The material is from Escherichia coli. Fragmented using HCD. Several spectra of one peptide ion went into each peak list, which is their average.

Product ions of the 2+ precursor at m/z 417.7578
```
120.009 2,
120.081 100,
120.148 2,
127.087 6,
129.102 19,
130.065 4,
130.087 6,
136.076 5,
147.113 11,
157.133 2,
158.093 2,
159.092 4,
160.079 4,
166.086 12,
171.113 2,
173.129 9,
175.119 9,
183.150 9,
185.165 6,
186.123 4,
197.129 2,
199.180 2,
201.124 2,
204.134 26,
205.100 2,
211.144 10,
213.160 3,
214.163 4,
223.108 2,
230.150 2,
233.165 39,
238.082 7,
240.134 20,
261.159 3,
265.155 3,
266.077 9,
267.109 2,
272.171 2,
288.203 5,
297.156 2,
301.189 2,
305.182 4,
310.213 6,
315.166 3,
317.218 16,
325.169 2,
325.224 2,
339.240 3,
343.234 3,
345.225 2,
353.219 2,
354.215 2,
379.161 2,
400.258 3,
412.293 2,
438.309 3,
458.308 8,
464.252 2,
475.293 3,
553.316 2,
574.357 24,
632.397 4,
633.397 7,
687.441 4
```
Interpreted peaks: 147.113: y1, 204.134: y2, 317.218: y3, 574.357: y6, 687.441: y7, 261.159: b2, 129.102: y1-H2O, 130.087: y1-NH3, 186.123: y2-H2O, 412.293: y4-H2O, 233.165: a2, 171.113: IG internal, 173.129: SI-CO internal, 201.124: SI internal, 120.081: F immonium
Assignment: FIGSIIGK
Confidence: 0.99
Modified residues: none; Protein match: Probable manganese efflux pump MntP (mntP, P76264); Position in protein: 157-164; Taxon: Escherichia coli; Residues the ladder does not order: G3-I5